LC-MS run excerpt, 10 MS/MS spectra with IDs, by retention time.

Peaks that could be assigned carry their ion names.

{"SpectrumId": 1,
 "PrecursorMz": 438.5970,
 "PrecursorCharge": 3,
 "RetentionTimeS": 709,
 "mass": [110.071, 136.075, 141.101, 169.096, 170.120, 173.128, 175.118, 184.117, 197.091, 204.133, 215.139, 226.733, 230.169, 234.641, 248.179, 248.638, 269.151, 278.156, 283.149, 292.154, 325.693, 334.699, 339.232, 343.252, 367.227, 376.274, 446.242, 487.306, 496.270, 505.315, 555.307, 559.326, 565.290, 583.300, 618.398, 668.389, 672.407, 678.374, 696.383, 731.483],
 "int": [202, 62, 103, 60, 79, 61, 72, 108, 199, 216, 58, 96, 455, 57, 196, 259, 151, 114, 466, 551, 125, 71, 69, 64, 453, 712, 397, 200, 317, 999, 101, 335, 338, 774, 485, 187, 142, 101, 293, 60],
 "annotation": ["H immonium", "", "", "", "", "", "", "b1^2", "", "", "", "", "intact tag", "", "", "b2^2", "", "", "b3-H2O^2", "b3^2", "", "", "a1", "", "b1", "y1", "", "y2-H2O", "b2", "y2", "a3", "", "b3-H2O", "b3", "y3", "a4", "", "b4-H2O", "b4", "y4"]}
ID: (tmt)-HESLLEK(tmt) [99%]
Modifications: a TMT 6/10/11-plex tag on the N-terminus and a TMT 6/10/11-plex tag on K7; Share of listed intensity explained: 73%; Backbone bonds with an ion: 6 of 6

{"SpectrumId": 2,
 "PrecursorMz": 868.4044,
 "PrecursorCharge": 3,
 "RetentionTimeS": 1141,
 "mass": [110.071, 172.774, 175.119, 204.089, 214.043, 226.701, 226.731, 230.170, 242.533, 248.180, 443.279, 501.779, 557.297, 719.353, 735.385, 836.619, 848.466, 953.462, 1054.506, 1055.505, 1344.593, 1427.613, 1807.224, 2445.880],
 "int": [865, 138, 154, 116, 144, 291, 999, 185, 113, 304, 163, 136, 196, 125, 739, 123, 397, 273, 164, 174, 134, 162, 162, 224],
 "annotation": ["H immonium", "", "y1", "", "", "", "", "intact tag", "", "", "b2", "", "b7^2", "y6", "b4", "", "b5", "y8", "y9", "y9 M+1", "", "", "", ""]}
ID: (tmt)-NVYEIHQM(ox)C(cam)ETSFQSISER [90%]
Modifications: a TMT 6/10/11-plex tag on the N-terminus, oxidation on M8 and carbamidomethylation on C9; Share of listed intensity explained: 53%; Backbone bonds with an ion: 8 of 18

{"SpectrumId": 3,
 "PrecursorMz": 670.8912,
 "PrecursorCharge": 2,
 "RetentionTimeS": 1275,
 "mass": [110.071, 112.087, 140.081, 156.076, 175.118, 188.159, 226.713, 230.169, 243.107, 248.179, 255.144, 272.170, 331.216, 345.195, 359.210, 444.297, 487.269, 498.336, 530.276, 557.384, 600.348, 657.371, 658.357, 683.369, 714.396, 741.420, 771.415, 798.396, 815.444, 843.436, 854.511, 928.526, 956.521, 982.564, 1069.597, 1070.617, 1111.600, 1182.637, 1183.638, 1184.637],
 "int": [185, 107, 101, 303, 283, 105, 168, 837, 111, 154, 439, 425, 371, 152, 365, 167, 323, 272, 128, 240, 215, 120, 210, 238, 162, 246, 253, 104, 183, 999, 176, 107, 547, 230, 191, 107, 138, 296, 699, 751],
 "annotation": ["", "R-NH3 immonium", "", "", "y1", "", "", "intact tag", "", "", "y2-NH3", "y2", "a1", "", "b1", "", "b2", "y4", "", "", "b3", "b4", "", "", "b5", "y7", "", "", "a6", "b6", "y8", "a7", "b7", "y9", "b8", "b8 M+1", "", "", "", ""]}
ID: (tmt)-EQLGGEIIPR [90%]
Modifications: a TMT 6/10/11-plex tag on the N-terminus; Share of listed intensity explained: 60%; Backbone bonds with an ion: 9 of 9

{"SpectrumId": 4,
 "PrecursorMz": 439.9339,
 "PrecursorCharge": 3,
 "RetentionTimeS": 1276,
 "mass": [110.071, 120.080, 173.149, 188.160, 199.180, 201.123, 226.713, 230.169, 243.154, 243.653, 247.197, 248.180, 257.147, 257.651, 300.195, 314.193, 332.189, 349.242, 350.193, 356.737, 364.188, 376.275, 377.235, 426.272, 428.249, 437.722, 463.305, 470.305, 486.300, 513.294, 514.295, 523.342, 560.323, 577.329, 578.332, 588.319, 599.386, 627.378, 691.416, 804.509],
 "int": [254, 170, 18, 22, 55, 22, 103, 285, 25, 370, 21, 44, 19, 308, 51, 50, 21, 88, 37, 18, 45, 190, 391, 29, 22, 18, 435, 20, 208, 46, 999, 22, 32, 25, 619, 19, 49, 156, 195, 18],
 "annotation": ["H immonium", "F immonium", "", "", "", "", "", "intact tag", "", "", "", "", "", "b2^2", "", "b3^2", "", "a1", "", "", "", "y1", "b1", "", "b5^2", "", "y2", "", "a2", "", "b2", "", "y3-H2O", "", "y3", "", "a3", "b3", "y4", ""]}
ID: (tmt)-FHLIDSK(tmt) [99%]
Modifications: a TMT 6/10/11-plex tag on the N-terminus and a TMT 6/10/11-plex tag on K7; Share of listed intensity explained: 81%; Backbone bonds with an ion: 6 of 6

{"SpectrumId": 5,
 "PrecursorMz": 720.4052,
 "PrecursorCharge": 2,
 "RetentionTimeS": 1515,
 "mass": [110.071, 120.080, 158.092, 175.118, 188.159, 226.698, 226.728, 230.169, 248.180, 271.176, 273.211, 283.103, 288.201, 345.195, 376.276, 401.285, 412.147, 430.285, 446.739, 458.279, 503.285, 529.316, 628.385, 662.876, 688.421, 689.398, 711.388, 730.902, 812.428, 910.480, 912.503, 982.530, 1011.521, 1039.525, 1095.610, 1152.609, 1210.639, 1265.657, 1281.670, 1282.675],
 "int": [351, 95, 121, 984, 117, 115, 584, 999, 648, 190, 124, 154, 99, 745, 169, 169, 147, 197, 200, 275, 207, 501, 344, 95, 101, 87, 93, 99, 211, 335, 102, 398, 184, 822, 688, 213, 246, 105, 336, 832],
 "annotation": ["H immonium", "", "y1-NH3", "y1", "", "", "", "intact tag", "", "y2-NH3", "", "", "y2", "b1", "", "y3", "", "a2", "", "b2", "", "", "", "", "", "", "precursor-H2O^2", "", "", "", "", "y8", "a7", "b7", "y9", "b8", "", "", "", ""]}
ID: (tmt)-DILSEDHLIR [99%]
Modifications: a TMT 6/10/11-plex tag on the N-terminus; Share of listed intensity explained: 52%; Backbone bonds with an ion: 5 of 9

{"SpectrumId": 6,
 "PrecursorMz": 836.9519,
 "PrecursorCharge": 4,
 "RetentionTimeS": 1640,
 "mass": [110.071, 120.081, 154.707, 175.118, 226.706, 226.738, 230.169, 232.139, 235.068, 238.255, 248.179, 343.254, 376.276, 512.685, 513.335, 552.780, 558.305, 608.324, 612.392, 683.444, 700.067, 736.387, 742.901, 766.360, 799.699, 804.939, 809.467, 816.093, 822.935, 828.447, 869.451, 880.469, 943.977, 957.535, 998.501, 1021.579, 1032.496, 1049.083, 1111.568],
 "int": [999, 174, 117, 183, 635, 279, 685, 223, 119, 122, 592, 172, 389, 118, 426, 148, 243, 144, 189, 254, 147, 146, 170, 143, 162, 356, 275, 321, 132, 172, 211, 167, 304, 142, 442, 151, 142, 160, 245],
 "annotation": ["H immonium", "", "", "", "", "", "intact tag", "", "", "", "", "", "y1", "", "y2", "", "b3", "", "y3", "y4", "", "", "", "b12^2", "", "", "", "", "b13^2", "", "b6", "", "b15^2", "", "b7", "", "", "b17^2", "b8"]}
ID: (tmt)-EQAPVDEIHPGELNQPIEVSHLAVHK(tmt) [90%]
Modifications: a TMT 6/10/11-plex tag on the N-terminus and a TMT 6/10/11-plex tag on K26; Share of listed intensity explained: 47%; Backbone bonds with an ion: 12 of 25

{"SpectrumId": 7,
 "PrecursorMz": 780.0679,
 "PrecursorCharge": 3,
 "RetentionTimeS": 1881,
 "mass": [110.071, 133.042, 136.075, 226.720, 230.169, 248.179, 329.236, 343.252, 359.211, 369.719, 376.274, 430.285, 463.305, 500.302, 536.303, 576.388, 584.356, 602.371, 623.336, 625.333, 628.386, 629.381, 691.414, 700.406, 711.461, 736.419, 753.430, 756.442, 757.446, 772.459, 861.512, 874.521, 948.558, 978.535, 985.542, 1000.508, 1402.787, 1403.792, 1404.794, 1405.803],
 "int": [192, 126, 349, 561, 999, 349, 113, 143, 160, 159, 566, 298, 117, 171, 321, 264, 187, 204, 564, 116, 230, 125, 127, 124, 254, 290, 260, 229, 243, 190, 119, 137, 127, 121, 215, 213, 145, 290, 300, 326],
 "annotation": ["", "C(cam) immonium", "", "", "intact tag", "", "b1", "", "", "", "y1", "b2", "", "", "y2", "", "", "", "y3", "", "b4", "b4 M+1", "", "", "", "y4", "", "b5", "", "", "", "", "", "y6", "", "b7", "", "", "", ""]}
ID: (tmt)-VTPTQEDC(cam)TVELLSC(cam)K(tmt) [99%]
Modifications: a TMT 6/10/11-plex tag on the N-terminus, carbamidomethylation on C8, carbamidomethylation on C15 and a TMT 6/10/11-plex tag on K16; Share of listed intensity explained: 42%; Backbone bonds with an ion: 10 of 15

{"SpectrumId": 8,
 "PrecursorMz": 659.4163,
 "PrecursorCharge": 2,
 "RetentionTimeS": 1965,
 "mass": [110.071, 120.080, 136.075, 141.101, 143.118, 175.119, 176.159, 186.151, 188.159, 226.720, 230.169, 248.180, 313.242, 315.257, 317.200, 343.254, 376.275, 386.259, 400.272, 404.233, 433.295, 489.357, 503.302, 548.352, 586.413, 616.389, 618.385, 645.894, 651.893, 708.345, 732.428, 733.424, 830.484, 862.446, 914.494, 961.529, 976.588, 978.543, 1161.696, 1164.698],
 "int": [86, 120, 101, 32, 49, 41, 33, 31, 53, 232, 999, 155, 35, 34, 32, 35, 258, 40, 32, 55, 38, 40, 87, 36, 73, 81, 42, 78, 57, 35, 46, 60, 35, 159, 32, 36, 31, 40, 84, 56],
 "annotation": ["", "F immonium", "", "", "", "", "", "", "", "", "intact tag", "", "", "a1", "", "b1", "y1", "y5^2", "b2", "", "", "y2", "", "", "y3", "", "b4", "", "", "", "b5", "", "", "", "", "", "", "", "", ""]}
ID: (tmt)-LGFANPLK(tmt) [98%]
Modifications: a TMT 6/10/11-plex tag on the N-terminus and a TMT 6/10/11-plex tag on K8; Share of listed intensity explained: 48%; Backbone bonds with an ion: 7 of 7

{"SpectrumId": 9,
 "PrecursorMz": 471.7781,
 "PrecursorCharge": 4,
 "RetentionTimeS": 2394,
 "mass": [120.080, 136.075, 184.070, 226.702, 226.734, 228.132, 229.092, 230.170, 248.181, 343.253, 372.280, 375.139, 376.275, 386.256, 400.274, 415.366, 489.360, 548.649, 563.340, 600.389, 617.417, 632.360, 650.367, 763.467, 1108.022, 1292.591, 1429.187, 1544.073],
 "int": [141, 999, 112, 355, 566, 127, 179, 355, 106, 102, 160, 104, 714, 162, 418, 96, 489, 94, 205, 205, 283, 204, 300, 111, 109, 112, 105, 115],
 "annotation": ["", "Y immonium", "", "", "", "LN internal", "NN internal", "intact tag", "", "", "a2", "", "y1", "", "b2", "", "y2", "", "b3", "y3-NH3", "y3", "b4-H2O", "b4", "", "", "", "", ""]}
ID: (tmt)-GIYSLNNYLQIK(tmt) [99%]
Modifications: a TMT 6/10/11-plex tag on the N-terminus and a TMT 6/10/11-plex tag on K12; Share of listed intensity explained: 66%; Backbone bonds with an ion: 6 of 11

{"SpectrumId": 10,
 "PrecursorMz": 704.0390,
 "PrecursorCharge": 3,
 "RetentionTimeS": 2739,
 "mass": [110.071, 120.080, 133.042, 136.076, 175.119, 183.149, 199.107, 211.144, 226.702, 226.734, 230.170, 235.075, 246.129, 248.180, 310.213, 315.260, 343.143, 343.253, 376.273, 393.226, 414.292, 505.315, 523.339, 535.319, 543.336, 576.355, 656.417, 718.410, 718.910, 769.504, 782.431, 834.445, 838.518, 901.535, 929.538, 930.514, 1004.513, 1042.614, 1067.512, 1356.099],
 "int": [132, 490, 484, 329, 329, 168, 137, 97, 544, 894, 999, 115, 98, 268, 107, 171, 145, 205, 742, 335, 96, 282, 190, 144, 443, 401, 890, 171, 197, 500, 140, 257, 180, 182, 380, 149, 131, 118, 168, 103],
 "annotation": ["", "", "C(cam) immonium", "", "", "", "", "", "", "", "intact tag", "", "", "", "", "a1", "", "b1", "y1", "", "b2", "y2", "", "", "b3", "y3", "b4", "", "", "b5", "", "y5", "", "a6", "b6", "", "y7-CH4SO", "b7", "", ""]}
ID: (tmt)-LAELLC(cam)LSM(ox)EEAEK(tmt) [99%]
Modifications: a TMT 6/10/11-plex tag on the N-terminus, carbamidomethylation on C6, oxidation on M9 and a TMT 6/10/11-plex tag on K14; Share of listed intensity explained: 53%; Backbone bonds with an ion: 11 of 13

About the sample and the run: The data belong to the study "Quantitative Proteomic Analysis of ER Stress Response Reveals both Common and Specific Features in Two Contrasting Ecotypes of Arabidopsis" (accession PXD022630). Biological source: Arabidopsis thaliana. Sample details: material: whole seedlings. Proteolysis: trypsin. Instrument used: Q Exactive. Fragmentation used: HCD.